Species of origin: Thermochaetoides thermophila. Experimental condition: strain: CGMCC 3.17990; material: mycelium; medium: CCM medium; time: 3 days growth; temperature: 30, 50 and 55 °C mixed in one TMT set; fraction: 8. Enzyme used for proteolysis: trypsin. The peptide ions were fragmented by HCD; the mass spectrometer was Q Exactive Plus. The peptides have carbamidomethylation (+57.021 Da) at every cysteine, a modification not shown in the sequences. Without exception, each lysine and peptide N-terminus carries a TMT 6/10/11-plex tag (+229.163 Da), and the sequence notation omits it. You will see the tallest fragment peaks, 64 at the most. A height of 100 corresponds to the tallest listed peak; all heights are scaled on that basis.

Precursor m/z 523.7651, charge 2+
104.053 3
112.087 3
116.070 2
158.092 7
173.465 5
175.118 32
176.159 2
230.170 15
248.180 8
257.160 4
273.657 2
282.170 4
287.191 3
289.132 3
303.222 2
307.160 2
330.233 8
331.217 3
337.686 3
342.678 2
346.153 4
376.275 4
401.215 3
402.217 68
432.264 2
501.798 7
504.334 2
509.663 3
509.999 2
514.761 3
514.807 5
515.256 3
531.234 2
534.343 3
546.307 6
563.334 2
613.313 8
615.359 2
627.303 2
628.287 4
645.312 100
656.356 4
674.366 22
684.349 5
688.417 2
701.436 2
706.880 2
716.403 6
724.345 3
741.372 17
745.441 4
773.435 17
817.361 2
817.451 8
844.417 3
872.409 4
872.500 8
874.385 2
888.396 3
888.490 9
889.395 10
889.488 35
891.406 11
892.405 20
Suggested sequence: GDPNAGMR (prob. 0.99)
Modifications: only the fixed ones | Precursor mass error: -2.0 ppm | Bond coverage: 6 of 7 | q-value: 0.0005 | Protein: Mannan endo-1,6-alpha-mannosidase (CTHT_0020800, G0S3F2) | Protein's organism: Chaetomium thermophilum | Measured neutral mass: 1045.516 Da | Stretches of unproven order: P3-N4
Ion assignments: 175.12 = y1 +R, 645.31 = y6, 287.19 = b1 +G, 402.22 = b2 +D, 613.31 = b4 +PN, 684.35 = b5 +A, 741.37 = b6 +G, 872.41 = b7 +M, 158.09 = y1-NH3, 289.13 = y2-NH3, 346.15 = y3-NH3, 531.23 = y5-NH3, 628.29 = y6-NH3, 724.35 = b6-NH3, 656.36 = a5, 844.42 = a7, 514.76 = precursor-H2O++, 515.26 = precursor-NH3++, 104.05 = imm M, 112.09 = imm R-NH3, 230.17 = whole tag
Apparently also in the isolation window: TTNQVVR, 2+, precursor 523.81. Ions: 432.26 = b2, 546.31 = b3, 615.36 = y5, 674.37 = b4, 716.40 = y6, 773.44 = b5, 872.50 = b6